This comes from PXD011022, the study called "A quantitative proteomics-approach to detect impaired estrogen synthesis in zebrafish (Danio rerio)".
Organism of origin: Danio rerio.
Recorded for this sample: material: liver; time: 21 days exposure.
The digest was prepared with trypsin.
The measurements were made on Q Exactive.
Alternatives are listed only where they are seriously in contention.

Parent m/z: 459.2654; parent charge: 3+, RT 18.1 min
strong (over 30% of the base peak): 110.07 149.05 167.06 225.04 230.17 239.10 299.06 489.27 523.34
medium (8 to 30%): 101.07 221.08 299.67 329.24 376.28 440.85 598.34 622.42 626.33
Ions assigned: 376.28 y1, 523.34 y2, 622.42 y3, 329.24 b1, 489.27 b2, 626.33 b3, 598.34 a3, 101.07 imm Q, 110.07 imm H, 230.17 tag ion
Rank 1: (+229.16)-VC(+57.02)HQVFK(+229.16) (high, 99%)
Calculated monoisotopic mass: 1374.7848 Da
Precursor mass error: -7.5 ppm
Share of listed intensity explained: 47%
Bonds covered: 6 of 6
Protein match: Cellular retinol-binding protein type II (rbp2a, Q8UVG6)
Organism: Danio rerio
Neutral mass: 1374.774 Da